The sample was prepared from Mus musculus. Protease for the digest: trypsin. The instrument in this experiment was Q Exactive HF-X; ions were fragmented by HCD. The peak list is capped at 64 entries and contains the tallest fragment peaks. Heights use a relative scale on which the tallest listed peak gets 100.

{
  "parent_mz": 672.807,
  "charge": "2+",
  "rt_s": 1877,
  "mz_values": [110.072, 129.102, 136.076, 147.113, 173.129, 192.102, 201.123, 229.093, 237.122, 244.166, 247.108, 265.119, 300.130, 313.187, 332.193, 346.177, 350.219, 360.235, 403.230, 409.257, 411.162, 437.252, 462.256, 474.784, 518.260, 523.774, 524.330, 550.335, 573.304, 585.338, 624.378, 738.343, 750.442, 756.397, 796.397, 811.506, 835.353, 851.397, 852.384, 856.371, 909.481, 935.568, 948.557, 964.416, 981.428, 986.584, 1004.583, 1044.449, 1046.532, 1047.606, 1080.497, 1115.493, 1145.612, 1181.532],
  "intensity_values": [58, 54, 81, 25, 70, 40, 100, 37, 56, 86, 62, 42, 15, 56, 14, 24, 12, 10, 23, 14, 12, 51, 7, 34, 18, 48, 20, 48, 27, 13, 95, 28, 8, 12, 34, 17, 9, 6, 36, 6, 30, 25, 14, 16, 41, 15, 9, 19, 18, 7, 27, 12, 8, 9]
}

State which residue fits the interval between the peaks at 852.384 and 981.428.
The observed gap, 129.044, agrees with the residue mass of glutamate (E), 129.043.

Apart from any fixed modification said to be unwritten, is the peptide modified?
No modifications to list.

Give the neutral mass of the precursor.
Neutral mass = 2 × (m/z − 1.00728) = 1343.599 Da.

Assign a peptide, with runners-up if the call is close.
YTVENGYDANAK (99%)

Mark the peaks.
y2-17 = 201.12, Imm-Y = 136.08, b2-18 = 247.11, a2 = 237.12, y1-18 = 129.10, b2 = 265.12, y9 = 981.43, y8 = 852.38, y7 = 738.34, y10 = 1080.50, y1 = 147.11, b3-18 = 346.18, y4 = 403.23, y5 = 518.26, y3 = 332.19, y8-17 = 835.35

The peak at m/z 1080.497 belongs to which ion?
m/z 1080.497 is labelled y10, which refers to the last 10 residues (VENGYDANAK), charge 1+.

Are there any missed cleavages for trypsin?
None.

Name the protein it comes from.
DNA polymerase delta catalytic subunit (Pold1, P52431), residues 737 to 748.